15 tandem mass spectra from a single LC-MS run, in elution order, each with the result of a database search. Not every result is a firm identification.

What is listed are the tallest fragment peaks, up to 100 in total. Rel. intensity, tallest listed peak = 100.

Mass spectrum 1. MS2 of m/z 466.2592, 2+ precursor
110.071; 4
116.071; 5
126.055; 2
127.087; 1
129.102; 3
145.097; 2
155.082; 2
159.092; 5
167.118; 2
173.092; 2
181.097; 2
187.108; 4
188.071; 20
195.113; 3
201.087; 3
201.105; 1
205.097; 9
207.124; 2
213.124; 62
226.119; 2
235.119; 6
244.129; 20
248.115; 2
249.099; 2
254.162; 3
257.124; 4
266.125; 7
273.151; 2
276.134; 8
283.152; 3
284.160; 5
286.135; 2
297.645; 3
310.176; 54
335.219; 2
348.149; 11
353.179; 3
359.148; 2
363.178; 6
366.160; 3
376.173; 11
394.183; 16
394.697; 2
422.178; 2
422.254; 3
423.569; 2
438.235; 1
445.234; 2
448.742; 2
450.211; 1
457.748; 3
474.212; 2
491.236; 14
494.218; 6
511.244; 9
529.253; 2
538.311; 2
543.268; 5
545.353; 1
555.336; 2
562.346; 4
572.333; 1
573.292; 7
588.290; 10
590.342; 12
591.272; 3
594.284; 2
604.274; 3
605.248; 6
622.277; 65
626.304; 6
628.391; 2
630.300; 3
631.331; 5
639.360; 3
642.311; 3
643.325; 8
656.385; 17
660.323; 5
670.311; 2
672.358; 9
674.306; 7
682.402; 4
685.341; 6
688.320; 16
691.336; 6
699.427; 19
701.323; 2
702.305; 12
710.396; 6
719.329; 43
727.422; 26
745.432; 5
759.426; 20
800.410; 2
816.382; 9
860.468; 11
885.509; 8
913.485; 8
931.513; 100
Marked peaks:
205.10	y(1)
276.13	y(2)
631.33	y(5)
759.43	y(6)
860.47	y(7)
173.09	b(2)
656.39	b(6)
727.42	b(7)
155.08	b(2)-H2O
284.16	b(3)-NH3
639.36	b(6)-NH3
710.40	b(7)-NH3
145.10	a(2)
628.39	a(6)
699.43	a(7)
457.75	precursor-NH3²⁺
931.51	precursor
159.09	W immonium
Putative IDs: {"ATKRAQAW": 0.90}
Elemental formula: C41H66N14O11 | Cleavages seen: 5 of 7 | Source protein: Ras-related protein Rab-7a (RAB7A, P51149)

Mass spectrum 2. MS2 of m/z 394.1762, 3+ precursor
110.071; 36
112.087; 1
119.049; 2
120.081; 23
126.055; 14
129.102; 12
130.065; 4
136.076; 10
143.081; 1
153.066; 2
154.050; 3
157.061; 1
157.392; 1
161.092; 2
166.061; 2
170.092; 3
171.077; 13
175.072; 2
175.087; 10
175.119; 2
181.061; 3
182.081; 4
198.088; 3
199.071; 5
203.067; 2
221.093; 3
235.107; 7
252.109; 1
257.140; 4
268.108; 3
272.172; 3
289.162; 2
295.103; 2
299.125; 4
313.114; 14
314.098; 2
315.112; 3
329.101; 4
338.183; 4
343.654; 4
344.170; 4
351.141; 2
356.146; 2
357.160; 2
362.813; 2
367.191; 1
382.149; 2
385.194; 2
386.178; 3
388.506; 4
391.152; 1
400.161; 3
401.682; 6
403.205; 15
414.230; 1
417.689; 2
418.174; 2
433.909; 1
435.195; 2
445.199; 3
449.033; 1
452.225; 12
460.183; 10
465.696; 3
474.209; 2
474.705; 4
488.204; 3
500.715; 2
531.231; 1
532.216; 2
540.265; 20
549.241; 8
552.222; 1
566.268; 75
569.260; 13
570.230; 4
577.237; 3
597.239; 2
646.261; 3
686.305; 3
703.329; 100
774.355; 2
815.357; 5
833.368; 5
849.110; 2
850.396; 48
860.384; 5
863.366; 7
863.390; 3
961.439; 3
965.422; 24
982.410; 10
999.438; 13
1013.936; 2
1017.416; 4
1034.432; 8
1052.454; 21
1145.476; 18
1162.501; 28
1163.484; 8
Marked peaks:
182.08	y(1)
338.18	y(2)
452.23	y(3)
566.27	y(4)
703.33	y(5)
850.40	y(6)
965.42	y(7)
1052.45	y(8)
999.44	b(8)
435.20	y(3)-NH3
549.24	y(4)-NH3
686.31	y(5)-NH3
343.65	y(5)-NH3²⁺
833.37	y(6)-NH3
474.21	y(7)-H2O²⁺
474.71	y(7)-NH3²⁺
198.09	b(2)-H2O
199.07	b(2)-NH3
313.11	b(3)-H2O
314.10	b(3)-NH3
460.18	b(4)-H2O
597.24	b(5)-H2O
299.13	b(5)-H2O²⁺
356.15	b(6)-H2O²⁺
982.41	b(8)-NH3
175.07	int(SD-CO)
203.07	int(SD)
252.11	int(HN)
385.19	int(NNR)
400.16	int(DFH)
110.07	H immonium
112.09	R-NH3 immonium
120.08	F immonium
136.08	Y immonium
Putative IDs: {"QSDFHNNRY": 0.99}
Elemental formula: C50H69N17O17 | Cleavages seen: 8 of 8 | Source protein: Macrophage colony-stimulating factor 1 receptor (CSF1R, P07333)

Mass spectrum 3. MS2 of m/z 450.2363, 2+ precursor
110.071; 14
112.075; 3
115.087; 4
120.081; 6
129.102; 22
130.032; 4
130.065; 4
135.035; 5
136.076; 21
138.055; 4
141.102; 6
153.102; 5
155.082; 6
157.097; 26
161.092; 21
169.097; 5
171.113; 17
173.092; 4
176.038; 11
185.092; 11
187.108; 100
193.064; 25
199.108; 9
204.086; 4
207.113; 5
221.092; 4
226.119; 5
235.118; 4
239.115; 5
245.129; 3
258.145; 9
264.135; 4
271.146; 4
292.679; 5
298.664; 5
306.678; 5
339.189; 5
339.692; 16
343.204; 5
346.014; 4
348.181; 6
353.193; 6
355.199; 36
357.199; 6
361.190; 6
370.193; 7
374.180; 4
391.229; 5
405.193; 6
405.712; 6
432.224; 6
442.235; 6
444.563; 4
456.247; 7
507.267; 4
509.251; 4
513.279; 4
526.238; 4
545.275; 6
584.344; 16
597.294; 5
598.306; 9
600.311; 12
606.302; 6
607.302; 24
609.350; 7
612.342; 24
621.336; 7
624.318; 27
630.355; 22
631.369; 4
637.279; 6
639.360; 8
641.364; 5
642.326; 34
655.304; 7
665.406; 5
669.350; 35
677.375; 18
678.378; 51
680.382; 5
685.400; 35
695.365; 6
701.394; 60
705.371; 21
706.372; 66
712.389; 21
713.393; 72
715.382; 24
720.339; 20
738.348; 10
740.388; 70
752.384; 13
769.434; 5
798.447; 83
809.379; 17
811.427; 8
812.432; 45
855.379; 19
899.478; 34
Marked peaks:
161.09	y(2)
258.15	y(3)
355.20	y(4)
456.25	y(5)
584.34	y(6)
292.68	y(6)²⁺
715.38	y(7)
812.43	y(8)
185.09	b(2)
545.28	b(5)
642.33	b(6)
370.19	b(7)²⁺
405.71	b(8)²⁺
264.14	b(5)-H2O²⁺
624.32	b(6)-H2O
361.19	b(7)-H2O²⁺
157.10	a(2)
Putative IDs: {"SPMKTPPAA": 0.99}
Elemental formula: C39H66N10O12S | Cleavages seen: 8 of 8 | Source protein: Cytospin-A (SPECC1L, Q69YQ0)

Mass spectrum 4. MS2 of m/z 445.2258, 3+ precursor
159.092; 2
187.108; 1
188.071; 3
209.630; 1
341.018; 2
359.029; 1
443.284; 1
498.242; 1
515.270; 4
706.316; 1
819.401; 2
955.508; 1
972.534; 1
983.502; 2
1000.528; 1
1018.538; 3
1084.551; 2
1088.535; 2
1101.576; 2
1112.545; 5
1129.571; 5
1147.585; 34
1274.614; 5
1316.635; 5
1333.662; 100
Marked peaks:
706.32	y(5)
819.40	y(6)
515.27	b(4)
1000.53	b(8)
1129.57	b(9)
498.24	b(4)-NH3
983.50	b(8)-NH3
1112.55	b(9)-NH3
972.53	a(8)
1101.58	a(9)
1333.66	precursor
159.09	W immonium
Putative IDs: {"RSRDISREEW": 0.90}
Elemental formula: C55H88N20O19 | Cleavages seen: 4 of 9 | Source protein: Cip1-interacting zinc finger protein (CIZ1, Q9ULV3)

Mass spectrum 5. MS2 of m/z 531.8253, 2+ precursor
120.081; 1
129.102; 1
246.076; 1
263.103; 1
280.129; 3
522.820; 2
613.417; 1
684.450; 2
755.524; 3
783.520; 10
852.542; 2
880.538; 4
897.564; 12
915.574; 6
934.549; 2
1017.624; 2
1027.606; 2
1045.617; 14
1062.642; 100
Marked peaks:
280.13	y(2)
934.55	y(8)
613.42	b(5)
684.45	b(6)
783.52	b(7)
897.56	b(8)
263.10	y(2)-NH3
880.54	b(8)-NH3
755.52	a(7)
522.82	precursor-H2O²⁺
1062.64	precursor
120.08	F immonium
Putative IDs: {"KSRKLAVNF": 0.99}
Elemental formula: C48H83N15O12 | Cleavages seen: 5 of 8 | Source protein: 5'-3' exoribonuclease 1 (XRN1, Q8IZH2)

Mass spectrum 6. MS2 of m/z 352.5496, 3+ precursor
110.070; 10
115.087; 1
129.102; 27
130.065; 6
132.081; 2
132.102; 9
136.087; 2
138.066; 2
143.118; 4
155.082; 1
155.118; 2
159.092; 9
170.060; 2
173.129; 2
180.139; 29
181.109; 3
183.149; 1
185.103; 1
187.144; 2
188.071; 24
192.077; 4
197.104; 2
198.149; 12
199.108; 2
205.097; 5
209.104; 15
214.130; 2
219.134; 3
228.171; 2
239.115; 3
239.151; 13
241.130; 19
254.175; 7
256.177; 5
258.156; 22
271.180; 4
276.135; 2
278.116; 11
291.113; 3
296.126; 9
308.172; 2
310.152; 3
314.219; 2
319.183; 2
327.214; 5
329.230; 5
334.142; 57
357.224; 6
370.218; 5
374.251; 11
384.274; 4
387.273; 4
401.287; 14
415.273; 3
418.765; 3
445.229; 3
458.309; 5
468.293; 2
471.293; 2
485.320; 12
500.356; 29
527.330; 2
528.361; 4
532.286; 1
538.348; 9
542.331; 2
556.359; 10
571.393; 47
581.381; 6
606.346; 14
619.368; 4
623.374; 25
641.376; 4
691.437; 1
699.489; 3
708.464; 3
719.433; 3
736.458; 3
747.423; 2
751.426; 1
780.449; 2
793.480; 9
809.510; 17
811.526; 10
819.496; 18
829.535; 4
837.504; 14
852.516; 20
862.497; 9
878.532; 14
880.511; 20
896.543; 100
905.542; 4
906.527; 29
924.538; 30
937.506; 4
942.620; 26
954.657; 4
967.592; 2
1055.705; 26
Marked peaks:
132.10	y(1)
219.13	y(2)
256.18	b(2)
370.22	b(3)
623.37	b(5)
736.46	b(6)
837.50	b(7)
924.54	b(8)
239.15	b(2)-NH3
606.35	b(5)-NH3
719.43	b(6)-NH3
819.50	b(7)-H2O
906.53	b(8)-H2O
708.46	a(6)
809.51	a(7)
896.54	a(8)
Putative IDs: {"VRNPRITSL": 0.99}
Elemental formula: C45H82N16O13 | Cleavages seen: 6 of 8 | Source protein: Centrosomal protein of 192 kDa (CEP192, Q8TEP8)
Further peaks fit a co-eluting peptide: TRVKAVRIL, charge 3, m/z 352.57; its peaks: b(2) 258.16, b(3) 357.22, y(3) 401.29, b(4) 485.32, y(4) 500.36, b(5) 556.36, y(5) 571.39, y(6) 699.49, b(7) 811.53, y(8) 954.66

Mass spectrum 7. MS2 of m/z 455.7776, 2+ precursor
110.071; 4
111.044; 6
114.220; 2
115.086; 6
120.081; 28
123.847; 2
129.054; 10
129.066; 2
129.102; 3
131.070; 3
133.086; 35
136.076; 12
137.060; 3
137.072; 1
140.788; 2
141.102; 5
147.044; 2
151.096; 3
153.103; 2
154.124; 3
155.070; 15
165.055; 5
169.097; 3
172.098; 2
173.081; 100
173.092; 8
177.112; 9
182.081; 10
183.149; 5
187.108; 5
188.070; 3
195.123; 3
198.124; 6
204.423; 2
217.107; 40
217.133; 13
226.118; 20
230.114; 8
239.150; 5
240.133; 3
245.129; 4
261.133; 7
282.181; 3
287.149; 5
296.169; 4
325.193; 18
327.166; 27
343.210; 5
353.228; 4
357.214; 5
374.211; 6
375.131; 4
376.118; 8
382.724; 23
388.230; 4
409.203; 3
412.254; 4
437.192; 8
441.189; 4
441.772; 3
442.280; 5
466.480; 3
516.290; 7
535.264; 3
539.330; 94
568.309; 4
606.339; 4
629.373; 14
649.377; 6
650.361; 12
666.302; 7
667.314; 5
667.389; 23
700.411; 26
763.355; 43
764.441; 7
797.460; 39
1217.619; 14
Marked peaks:
388.23	y(4)
516.29	y(5)
629.37	y(6)
700.41	y(7)
797.46	y(8)
282.18	b(3)
183.15	a(2)
Putative IDs: {"LPALQARAA": 0.90}
Elemental formula: C40H71N13O11 | Cleavages seen: 5 of 8 | Source protein: Telomerase protein component 1 (TEP1, Q99973)

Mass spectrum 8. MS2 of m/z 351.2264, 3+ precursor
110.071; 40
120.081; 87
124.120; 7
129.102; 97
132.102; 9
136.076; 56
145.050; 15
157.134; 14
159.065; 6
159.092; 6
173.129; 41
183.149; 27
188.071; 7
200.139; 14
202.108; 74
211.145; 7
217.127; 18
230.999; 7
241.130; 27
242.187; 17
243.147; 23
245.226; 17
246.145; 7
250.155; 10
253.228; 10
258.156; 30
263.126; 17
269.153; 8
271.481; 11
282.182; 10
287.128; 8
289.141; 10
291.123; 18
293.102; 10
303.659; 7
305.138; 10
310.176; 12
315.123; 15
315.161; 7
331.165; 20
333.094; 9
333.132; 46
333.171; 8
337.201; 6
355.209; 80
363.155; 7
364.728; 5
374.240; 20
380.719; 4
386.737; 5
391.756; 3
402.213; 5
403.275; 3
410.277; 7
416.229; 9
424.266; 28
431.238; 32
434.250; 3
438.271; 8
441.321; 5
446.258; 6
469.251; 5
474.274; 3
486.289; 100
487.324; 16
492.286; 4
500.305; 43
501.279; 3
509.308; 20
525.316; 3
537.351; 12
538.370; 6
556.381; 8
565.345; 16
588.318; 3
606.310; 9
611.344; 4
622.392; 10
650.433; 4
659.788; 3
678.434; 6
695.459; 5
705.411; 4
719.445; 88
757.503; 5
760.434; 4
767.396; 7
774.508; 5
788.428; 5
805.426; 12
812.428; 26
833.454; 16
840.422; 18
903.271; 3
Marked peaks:
132.10	y(1)
246.15	y(2)
374.24	y(3)
487.32	y(4)
258.16	b(2)
355.21	b(3)
565.35	b(5)
678.43	b(6)
241.13	b(2)-NH3
337.20	b(3)-H2O
434.25	b(4)-H2O
537.35	a(5)
650.43	a(6)
Putative IDs: {"TRPPLIKNL": 0.90}
Elemental formula: C48H86N14O12 | Cleavages seen: 6 of 8 | Source protein: Mitogen-activated protein kinase kinase kinase 7 (MAP3K7, O43318)

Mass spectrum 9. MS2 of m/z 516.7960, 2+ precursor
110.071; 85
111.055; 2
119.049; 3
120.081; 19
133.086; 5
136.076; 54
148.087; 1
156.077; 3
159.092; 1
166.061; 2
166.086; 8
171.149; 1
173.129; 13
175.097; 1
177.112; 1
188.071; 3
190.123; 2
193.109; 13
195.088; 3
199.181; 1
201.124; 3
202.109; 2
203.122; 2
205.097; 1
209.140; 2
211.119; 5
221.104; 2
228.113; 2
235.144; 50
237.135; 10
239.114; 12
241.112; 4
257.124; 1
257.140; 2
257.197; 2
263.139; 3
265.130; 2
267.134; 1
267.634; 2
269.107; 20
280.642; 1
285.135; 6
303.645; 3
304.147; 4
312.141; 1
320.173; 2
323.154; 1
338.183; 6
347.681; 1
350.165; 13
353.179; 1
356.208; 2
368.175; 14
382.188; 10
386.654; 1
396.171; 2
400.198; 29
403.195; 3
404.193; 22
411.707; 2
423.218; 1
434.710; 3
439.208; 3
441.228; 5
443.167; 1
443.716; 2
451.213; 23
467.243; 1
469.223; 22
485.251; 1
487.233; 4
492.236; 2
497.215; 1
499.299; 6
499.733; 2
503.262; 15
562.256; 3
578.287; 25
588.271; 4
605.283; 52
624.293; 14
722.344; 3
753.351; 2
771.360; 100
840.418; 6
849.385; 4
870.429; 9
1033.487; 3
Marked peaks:
166.09	y(1)
263.14	y(2)
350.17	y(3)
499.30	b(4)
403.20	y(4)-H2O
120.08	F immonium
Putative IDs: {"QRTLLASPF": 0.45, "none of these": 0.55}
Further peaks fit a co-eluting peptide: YVHMVTHF, charge 2, m/z 517.25; its peaks: b(3) 400.20, y(3) 404.19, y(4) 503.26, y(6) 771.36, y(7) 870.43

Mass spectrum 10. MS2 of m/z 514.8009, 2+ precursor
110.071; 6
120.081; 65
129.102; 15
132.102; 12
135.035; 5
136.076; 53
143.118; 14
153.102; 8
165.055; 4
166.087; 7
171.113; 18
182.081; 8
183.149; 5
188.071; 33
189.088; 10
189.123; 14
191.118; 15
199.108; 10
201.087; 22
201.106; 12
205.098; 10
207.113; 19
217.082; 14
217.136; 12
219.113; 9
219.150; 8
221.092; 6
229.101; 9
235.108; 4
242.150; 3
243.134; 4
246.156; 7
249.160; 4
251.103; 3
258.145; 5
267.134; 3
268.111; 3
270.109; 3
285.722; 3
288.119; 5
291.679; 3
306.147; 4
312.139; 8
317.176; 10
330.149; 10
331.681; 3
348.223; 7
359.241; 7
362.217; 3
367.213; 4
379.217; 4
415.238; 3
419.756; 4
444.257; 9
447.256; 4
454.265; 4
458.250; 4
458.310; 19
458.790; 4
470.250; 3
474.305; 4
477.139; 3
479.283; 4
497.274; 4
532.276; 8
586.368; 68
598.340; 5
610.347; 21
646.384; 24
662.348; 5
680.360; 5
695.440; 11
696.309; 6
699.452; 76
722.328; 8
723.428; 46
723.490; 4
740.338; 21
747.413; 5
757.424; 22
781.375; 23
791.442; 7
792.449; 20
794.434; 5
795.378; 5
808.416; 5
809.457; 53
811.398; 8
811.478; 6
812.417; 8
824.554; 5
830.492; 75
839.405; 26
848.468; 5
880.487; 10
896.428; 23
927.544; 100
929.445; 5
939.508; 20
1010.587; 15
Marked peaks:
246.16	y(2)
359.24	y(3)
458.31	y(4)
586.37	y(5)
699.45	y(6)
830.49	y(7)
927.54	y(8)
199.11	b(2)
330.15	b(3)
312.14	b(3)-H2O
171.11	a(2)
Putative IDs: {"TPMLQVIRA": 0.99}
Elemental formula: C45H81N13O12S | Cleavages seen: 7 of 8 | Source protein: NADH-cytochrome b5 reductase 3 (CYB5R3, P00387)

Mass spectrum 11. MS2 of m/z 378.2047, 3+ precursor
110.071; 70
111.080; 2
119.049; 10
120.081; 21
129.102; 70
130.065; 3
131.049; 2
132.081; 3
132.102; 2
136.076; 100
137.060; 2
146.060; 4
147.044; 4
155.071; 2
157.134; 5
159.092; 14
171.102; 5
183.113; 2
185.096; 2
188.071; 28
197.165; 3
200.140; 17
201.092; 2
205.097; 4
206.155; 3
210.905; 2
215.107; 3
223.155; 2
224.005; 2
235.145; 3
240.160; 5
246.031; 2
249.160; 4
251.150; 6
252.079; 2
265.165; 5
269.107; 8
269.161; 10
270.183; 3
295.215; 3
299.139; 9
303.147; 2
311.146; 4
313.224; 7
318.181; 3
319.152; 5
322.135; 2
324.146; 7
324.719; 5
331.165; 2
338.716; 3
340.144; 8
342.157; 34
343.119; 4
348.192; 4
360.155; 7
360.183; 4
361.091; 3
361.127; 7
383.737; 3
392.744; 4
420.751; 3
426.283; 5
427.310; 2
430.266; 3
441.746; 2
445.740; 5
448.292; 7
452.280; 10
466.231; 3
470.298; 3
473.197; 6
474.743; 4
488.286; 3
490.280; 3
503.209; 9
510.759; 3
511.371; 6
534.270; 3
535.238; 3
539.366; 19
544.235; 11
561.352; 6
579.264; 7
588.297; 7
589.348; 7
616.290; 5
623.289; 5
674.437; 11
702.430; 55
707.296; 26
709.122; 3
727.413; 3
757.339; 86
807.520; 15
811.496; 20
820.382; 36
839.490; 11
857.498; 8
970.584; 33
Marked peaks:
205.10	y(1)
342.16	y(2)
473.20	y(3)
544.24	y(4)
707.30	y(5)
820.38	y(6)
474.74	y(7)²⁺
313.22	b(3)
324.15	y(2)-H2O
466.23	y(7)-NH3²⁺
295.22	b(3)-H2O
157.13	a(2)
340.14	int(AMH)
348.19	int(IYA)
503.21	int(YAMH)
110.07	H immonium
136.08	Y immonium
159.09	W immonium
Putative IDs: {"LAKIYAMHW": 0.99}
Elemental formula: C55H81N13O11S | Cleavages seen: 7 of 8

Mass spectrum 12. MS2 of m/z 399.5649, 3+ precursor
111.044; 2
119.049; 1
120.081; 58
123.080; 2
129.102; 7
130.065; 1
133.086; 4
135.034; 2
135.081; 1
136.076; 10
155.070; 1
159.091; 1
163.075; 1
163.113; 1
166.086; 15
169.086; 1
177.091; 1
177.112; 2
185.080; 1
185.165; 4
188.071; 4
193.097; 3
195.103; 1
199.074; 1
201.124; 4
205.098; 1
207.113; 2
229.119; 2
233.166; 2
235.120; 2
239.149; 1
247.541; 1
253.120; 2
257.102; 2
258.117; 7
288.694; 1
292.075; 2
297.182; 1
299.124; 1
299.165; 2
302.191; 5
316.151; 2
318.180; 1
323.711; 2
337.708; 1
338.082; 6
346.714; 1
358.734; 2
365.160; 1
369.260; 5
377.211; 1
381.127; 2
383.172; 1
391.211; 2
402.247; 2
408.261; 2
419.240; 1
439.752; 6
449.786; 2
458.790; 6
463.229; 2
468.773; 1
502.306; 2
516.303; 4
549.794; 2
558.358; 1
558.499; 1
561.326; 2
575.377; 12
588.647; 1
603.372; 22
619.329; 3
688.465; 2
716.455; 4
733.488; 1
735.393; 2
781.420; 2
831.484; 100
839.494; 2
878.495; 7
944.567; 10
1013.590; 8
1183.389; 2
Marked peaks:
166.09	y(1)
253.12	y(2)
369.26	b(3)
603.37	b(5)
302.19	b(5)²⁺
716.46	b(6)
358.73	b(6)²⁺
831.48	b(7)
944.57	b(8)
516.30	b(9)²⁺
1013.59	b(9)-H2O
185.17	a(2)
575.38	a(5)
688.47	a(6)
201.12	int(IS)
229.12	int(ID)
235.12	int(PH)
316.15	int(DIS)
463.23	int(PHID)
120.08	F immonium
Putative IDs: {"LVRPHIDISF": 0.99}
Elemental formula: C56H89N15O14 | Cleavages seen: 6 of 9 | Source protein: Guanylate cyclase soluble subunit beta-1 (GUCY1B1, Q02153)

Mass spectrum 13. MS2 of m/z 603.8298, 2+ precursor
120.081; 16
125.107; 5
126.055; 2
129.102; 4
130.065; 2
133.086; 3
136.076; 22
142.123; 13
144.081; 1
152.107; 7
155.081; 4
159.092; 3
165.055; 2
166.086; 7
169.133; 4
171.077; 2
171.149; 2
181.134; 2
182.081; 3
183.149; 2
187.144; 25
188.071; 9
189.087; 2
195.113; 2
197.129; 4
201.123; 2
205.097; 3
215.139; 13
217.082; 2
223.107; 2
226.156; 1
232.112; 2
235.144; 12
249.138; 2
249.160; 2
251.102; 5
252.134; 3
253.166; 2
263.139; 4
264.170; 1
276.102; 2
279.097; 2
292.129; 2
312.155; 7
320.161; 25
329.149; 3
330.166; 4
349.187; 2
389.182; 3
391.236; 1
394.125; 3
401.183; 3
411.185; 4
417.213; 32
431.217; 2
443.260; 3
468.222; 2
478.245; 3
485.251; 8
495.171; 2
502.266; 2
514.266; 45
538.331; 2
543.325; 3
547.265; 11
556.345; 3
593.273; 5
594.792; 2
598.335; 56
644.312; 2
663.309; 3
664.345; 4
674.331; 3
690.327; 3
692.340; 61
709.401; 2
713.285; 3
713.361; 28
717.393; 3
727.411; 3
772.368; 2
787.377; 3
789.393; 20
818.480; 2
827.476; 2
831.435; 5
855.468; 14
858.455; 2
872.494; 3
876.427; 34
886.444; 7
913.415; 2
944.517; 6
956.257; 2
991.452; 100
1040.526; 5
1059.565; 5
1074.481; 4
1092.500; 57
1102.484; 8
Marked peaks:
205.10	y(1)
292.13	y(2)
389.18	y(3)
502.27	y(4)
717.39	y(6)
831.44	y(7)
944.52	y(8)
263.14	b(2)
818.48	b(7)
235.14	a(2)
136.08	Y immonium
159.09	W immonium
Putative IDs: {"VYLNSKLPSW": 0.90}
Elemental formula: C58H87N13O15 | Cleavages seen: 7 of 9 | Source protein: Cytoplasmic phosphatidylinositol transfer protein 1 (PITPNC1, Q9UKF7)

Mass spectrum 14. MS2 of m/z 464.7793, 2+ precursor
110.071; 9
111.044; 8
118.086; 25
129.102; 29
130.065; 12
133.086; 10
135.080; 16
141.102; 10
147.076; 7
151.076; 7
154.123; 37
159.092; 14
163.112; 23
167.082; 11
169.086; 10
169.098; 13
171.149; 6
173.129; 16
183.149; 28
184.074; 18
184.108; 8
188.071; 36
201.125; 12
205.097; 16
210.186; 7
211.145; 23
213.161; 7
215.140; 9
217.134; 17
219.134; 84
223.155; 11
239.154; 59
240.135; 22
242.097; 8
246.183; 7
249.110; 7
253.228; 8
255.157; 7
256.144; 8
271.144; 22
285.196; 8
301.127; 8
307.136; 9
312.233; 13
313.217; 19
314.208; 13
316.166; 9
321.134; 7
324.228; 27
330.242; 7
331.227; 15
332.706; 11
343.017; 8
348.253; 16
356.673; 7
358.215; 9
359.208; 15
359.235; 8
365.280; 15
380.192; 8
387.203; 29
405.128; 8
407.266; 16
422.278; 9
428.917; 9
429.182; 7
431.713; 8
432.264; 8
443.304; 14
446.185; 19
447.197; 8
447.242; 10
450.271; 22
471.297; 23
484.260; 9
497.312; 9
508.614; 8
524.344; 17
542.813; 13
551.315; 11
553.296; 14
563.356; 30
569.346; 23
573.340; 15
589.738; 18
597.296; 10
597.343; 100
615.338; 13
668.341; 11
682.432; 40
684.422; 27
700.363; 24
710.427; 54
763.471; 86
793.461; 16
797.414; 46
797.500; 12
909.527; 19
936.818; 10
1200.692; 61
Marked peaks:
118.09	y(1)
219.13	y(2)
684.42	y(7)
316.17	b(3)
387.20	b(4)
484.26	b(5)
597.34	b(6)
710.43	b(7)
201.13	y(2)-H2O
314.21	y(3)-H2O
524.34	y(5)-H2O
763.47	y(8)-H2O
793.46	b(8)-H2O
217.13	a(2)
359.21	a(4)
569.35	a(6)
682.43	a(7)
240.14	int(PAA)
324.23	int(PLL)
450.27	int(PAAPL)
563.36	int(PAAPLL)
Putative IDs: {"FPAAPLLTV": 0.99}
Elemental formula: C46H73N9O11 | Cleavages seen: 7 of 8 | Source protein: Membralin (TMEM259, Q4ZIN3)

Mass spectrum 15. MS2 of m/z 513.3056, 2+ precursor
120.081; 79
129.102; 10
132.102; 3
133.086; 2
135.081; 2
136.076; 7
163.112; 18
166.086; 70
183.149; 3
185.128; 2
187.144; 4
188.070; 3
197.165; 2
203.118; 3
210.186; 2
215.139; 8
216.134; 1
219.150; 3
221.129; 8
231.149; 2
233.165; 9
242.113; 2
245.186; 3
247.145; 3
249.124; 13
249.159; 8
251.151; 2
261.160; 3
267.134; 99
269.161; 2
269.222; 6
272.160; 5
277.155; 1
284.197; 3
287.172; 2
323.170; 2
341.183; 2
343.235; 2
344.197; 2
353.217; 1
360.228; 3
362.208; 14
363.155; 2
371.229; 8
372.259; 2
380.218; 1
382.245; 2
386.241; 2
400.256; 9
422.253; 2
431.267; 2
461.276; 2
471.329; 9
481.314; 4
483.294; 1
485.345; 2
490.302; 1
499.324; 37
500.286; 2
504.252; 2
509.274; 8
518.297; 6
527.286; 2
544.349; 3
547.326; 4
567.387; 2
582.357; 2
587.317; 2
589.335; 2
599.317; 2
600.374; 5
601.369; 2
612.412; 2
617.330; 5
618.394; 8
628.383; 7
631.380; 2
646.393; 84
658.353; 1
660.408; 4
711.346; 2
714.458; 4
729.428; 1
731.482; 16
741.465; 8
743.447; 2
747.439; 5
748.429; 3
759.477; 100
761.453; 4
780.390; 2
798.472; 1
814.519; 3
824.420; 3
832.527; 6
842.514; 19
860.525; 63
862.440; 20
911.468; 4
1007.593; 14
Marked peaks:
166.09	y(1)
267.13	y(2)
380.22	y(3)
527.29	y(4)
216.13	b(2)
287.17	b(3)
400.26	b(4)
499.32	b(5)
646.39	b(6)
759.48	b(7)
860.53	b(8)
249.12	y(2)-H2O
362.21	y(3)-H2O
509.27	y(4)-H2O
269.16	b(3)-H2O
382.25	b(4)-H2O
481.31	b(5)-H2O
628.38	b(6)-H2O
741.47	b(7)-H2O
842.51	b(8)-H2O
422.25	b(8)-NH3²⁺
372.26	a(4)
471.33	a(5)
618.39	a(6)
731.48	a(7)
832.53	a(8)
185.13	int(AL)
187.14	int(IT-CO)
215.14	int(IT)
219.15	int(VF-CO)
233.17	int(FI-CO)
247.15	int(VF)
261.16	int(FI)
272.16	int(SAL)
284.20	int(ALV)
360.23	int(LVF)
371.23	int(SALV)
431.27	int(ALVF)
461.28	int(VFIT)
120.08	F immonium
Putative IDs: {"KSALVFITF": 0.99}
Elemental formula: C51H80N10O12 | Cleavages seen: 7 of 8 | Source protein: Phosphatidylinositol N-acetylglucosaminyltransferase subunit C (PIGC, Q92535)

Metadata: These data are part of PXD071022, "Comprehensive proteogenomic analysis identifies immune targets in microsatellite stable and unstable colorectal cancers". The sample is from Homo sapiens. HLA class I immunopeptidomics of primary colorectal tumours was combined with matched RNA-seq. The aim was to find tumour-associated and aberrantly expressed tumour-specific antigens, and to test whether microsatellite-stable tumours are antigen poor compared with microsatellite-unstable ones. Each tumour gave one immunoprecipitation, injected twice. Sample details: material: primary tumor tissue (colon); clinical group: colorectal adenocarcinoma; extract: HLA class I peptides (W6/32 immunoprecipitation). A protease was not used on the sample before the peptides were measured. Acquisition instrument: Orbitrap Ascend.